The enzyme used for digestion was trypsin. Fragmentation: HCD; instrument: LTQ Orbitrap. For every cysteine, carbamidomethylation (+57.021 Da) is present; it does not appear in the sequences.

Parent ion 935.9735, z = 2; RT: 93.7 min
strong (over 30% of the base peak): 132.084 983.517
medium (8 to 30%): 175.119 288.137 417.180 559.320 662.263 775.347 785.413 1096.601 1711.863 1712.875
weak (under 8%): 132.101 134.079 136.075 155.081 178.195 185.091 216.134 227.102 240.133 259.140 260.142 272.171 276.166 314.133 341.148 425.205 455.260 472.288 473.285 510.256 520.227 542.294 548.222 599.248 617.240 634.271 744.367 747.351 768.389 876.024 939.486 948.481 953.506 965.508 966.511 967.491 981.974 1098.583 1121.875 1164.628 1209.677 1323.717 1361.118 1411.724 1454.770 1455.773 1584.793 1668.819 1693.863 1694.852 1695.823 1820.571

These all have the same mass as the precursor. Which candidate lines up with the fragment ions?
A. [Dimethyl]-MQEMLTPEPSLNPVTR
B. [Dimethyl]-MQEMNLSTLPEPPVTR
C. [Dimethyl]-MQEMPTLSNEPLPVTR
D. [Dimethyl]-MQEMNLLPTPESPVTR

Candidate D. b and y ions matched: 9 for A, 13 for B, 9 for C and 16 for D.

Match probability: 90%
Interpreted peaks: 132.084 is a1; 175.119 is y1; 185.091 is int. SP; 227.102 is int. PE; 259.140 is y2-NH3; 260.142 is a2; 276.166 is y2; 288.137 is b2; 314.133 is int. PES; 417.180 is b3; 425.205 is int. PTPE; 455.260 is y4-NH3; 472.288 is y4; 510.256 is int. PESPV; 520.227 is a4; 542.294 is y5-NH3; 548.222 is b4; 559.320 is y5; 634.271 is a5; 662.263 is b5; 747.351 is a6; 768.389 is y7-NH3; 775.347 is b6; 785.413 is y7; 965.508 is y9-H2O; 983.517 is y9; 1096.601 is y10; 1209.677 is y11; 1323.717 is y12; 1454.770 is y13; 1455.773 is y13 13C; 1693.863 is y15-H2O; 1694.852 is y15-NH3; 1711.863 is y15; 1712.875 is y15 13C